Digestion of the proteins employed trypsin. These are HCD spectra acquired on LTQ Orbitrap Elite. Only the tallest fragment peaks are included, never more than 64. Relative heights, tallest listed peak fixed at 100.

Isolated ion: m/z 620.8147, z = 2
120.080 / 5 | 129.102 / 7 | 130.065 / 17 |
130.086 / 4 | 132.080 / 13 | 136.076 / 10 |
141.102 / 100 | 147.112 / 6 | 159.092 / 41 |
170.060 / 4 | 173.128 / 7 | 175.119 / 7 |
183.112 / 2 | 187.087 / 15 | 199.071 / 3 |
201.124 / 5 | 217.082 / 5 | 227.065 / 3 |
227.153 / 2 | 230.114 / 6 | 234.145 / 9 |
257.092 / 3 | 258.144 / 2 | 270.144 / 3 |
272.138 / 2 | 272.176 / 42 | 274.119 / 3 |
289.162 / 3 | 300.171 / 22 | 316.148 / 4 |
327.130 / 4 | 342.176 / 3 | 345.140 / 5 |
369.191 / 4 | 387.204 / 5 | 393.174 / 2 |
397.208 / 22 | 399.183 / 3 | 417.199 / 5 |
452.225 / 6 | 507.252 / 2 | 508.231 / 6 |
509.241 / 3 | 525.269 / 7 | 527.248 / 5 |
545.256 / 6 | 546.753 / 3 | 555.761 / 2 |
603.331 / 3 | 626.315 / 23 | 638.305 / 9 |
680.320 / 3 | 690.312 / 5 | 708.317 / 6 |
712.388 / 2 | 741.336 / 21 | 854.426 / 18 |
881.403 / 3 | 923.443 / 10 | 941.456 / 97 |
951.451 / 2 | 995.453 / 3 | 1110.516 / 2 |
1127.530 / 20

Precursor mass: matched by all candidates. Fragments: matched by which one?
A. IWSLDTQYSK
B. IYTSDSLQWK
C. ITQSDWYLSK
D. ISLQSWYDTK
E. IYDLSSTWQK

Answer: A, IWSLDTQYSK. b and y ions that find a matching peak: 11 for A, 2 for B, 4 for C, 3 for D and 2 for E.

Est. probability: 99%
Peak identities: [(129.10, "y1-H2O"), (130.09, "y1-NH3"), (136.08, "Y immonium"), (147.11, "y1"), (159.09, "W immonium"), (173.13, "SL-CO internal"), (183.11, "SL-H2O internal"), (199.07, "DT-H2O internal"), (201.12, "SL internal"), (217.08, "DT internal"), (230.11, "TQ internal"), (234.15, "y2"), (272.18, "a2"), (274.12, "WS internal"), (300.17, "b2"), (316.15, "SLD internal"), (327.13, "DTQ-H2O internal"), (345.14, "DTQ internal"), (369.19, "b3-H2O"), (387.20, "b3"), (393.17, "TQY internal"), (397.21, "y3"), (417.20, "SLDT internal"), (507.25, "y4-H2O"), (525.27, "y4"), (555.76, "y9-NH3^2"), (626.32, "y5"), (741.34, "y6"), (854.43, "y7"), (923.44, "y8-H2O"), (941.46, "y8"), (1110.52, "y9-NH3"), (1127.53, "y9")]